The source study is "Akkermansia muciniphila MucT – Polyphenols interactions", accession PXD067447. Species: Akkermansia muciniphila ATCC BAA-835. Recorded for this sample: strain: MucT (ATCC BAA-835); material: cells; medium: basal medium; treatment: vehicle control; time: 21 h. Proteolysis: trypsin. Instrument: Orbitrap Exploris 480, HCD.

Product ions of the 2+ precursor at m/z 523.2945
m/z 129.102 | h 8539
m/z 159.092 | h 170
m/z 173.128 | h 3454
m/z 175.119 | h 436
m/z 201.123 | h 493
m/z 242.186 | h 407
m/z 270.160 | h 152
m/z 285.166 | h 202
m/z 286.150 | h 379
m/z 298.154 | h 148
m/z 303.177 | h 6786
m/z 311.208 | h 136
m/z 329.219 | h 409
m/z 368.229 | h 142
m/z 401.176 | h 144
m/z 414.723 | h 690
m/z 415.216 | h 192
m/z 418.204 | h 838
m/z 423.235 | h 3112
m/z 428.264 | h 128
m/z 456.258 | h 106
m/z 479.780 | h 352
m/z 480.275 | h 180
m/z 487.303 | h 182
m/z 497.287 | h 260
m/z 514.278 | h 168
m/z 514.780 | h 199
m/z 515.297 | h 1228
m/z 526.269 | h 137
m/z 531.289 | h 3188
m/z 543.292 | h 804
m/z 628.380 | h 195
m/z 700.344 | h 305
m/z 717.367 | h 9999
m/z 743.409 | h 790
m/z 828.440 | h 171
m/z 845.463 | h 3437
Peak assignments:
159.09 → imm. W
173.13 → a2
175.12 → y1
201.12 → b2
242.19 → LK internal
285.17 → y2-H2O
286.15 → y2-NH3
303.18 → y2
311.21 → b3-H2O
329.22 → b3
401.18 → y3-NH3
414.72 → y6-NH3²⁺
418.20 → y3
423.24 → y6²⁺
428.26 → LKW internal
479.78 → y7²⁺
487.30 → a4
497.29 → b4-H2O
514.78 → precursor-NH3²⁺
515.30 → b4
531.29 → y4
543.29 → KWLD internal
628.38 → b5
700.34 → y5-NH3
717.37 → y5
743.41 → b6
828.44 → y6-NH3
845.46 → y6
Proposed sequence: SLKWLDQR
Estimated confidence: 99%
Modifications: none; Theoretical neutral mass: 1044.5716 Da; Precursor mass error: +2.7 ppm; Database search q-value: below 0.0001; Source protein: Sulfatase (Amuc_1033, B2UQX4); Precursor neutral mass: 1044.574 Da; Order not fixed by the main ion series: none